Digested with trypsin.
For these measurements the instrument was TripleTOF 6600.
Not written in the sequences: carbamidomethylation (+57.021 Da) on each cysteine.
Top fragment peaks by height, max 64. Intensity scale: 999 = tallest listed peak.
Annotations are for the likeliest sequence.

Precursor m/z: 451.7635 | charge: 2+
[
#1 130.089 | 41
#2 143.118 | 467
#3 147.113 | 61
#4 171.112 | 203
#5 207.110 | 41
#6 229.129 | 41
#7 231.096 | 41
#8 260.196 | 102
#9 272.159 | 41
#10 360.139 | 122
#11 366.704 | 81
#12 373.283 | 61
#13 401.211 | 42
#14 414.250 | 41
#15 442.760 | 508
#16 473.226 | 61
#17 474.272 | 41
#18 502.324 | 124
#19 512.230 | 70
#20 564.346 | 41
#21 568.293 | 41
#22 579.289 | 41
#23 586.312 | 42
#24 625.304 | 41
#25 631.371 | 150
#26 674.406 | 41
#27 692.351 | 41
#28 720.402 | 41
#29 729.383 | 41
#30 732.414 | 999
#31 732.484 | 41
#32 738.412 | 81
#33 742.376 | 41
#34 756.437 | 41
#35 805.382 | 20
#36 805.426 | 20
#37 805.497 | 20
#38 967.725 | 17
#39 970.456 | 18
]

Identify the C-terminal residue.
Lysine (K).

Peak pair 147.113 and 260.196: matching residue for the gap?
The residue mass of leucine or isoleucine (L/I) is 113.084, which matches the gap of 113.083.

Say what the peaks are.
732.414 -> y6 | 442.760 -> p-H2O^2 | 143.118 -> a2 | 171.112 -> b2 | 631.371 -> y5 | 502.324 -> y4 | 360.139 -> int. TEE | 260.196 -> y2 | 366.704 -> y6^2 | 738.412 -> b7-H2O | 512.230 -> b5-H2O | 147.113 -> y1 | 373.283 -> y3 | 473.226 -> int. LTEE | 401.211 -> b4 | 130.089 -> y1-NH3 | 231.096 -> int. TE | 272.159 -> b3 | 414.250 -> y7-H2O^2

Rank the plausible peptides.
#1 GLTEELLK | 99%

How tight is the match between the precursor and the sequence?
Calculated m/z: 451.7633; error: +0.4 ppm.

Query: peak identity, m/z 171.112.
The peak at m/z 171.112 is assigned to b2, which represents the first 2 residues (GL), charge 1+.

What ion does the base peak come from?
The annotation at m/z 732.414 is y6, which stands for the last 6 residues (TEELLK), charge 1+.